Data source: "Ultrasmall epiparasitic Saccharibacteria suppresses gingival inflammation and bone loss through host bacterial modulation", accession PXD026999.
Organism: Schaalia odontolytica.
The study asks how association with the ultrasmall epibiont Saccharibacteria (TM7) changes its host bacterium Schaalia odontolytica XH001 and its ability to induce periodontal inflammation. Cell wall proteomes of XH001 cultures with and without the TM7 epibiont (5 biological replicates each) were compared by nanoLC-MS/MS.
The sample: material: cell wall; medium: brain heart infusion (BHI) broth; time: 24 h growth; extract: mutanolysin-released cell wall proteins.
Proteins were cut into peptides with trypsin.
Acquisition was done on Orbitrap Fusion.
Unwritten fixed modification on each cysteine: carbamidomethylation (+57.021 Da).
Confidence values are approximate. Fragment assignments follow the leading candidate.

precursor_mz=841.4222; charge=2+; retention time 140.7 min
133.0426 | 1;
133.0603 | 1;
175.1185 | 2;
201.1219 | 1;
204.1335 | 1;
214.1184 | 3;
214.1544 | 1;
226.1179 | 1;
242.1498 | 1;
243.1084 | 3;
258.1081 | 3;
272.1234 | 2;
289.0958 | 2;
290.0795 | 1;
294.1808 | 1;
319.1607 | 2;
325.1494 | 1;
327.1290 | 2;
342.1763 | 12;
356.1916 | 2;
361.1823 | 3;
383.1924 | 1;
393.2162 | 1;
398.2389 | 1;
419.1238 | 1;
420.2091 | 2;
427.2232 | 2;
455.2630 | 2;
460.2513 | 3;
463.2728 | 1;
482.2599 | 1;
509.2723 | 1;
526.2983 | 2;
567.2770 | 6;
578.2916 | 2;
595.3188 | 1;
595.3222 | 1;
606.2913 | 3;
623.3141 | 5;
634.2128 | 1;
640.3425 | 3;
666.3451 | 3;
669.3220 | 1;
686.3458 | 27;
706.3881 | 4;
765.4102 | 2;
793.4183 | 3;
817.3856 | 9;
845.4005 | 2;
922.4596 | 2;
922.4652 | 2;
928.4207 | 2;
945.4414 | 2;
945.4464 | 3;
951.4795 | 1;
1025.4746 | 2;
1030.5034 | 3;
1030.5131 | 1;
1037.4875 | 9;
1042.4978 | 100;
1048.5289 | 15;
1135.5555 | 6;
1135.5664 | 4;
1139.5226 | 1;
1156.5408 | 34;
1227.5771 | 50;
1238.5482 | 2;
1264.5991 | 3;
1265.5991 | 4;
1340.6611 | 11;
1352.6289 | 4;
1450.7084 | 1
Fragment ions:
- y1, 175.1185
- b2, 214.1184
- QI-CO internal, 214.1544
- PQ internal, 226.1179
- QI internal, 242.1498
- NQ internal, 243.1084
- b3-NH3, 325.1494
- b3, 342.1763
- NQI internal, 356.1916
- y3, 361.1823
- PEVG internal, 383.1924
- b4, 455.2630
- y4, 460.2513
- b5-NH3, 509.2723
- b5, 526.2983
- b6-NH3, 623.3141
- b6, 640.3425
- y6-NH3, 669.3220
- y6, 686.3458
- y7, 817.3856
- y8-NH3, 928.4207
- y8, 945.4464
- y9-NH3, 1025.4746
- y9, 1042.4978
- y10-NH3, 1139.5226
- y10, 1156.5408
- y11, 1227.5771
- y12, 1340.6611
- y13-H2O, 1450.7084
Assignment: VNQIANPQMPEVGER (0.99)
Modified residues: none
Chemical formula: C70H116N22O24S
Precursor error: +2.7 ppm
Explained intensity: 72%
Bonds covered: 11 of 14
Peptide ends: one end was not made by the enzyme
Stretches of unproven order: V1-N2, P10-E11, G13-E14